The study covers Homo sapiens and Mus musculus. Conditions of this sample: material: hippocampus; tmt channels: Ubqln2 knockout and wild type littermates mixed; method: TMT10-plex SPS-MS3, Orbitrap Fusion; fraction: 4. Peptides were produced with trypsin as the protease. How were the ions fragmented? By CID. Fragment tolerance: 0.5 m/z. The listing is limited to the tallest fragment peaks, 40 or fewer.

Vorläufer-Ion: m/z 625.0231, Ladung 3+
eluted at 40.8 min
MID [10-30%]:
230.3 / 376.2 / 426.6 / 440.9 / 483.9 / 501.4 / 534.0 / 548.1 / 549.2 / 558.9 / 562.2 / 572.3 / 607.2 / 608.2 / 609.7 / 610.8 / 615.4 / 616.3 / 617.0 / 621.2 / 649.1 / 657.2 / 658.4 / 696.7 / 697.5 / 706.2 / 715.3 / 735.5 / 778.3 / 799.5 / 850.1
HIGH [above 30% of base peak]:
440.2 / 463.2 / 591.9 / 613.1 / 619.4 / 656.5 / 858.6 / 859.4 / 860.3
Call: (tmt)-K(tmt)YESEESVSK(tmt) (high)
Chemical formula: C74[13C]12H140N15[15N]3O27; Theoretical neutral mass: 1872.0449 Da; Precursor error: +1.4 ppm; Explained intensity: 33%; Backbone bonds with an ion: 7 of 9; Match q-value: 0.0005; Source protein: Lysosomal-trafficking regulator (Lyst, P97412); Position in protein: 2836-2845; Taxon: Mus musculus
Fragment matches:
376.2 → y1
440.2 → b3^2+
463.2 → y2
483.9 → b4^2+
548.1 → b5^2+
562.2 → y3 or y8^2+
613.1 → b6^2+
656.5 → b7^2+
706.2 → b8^2+
778.3 → y5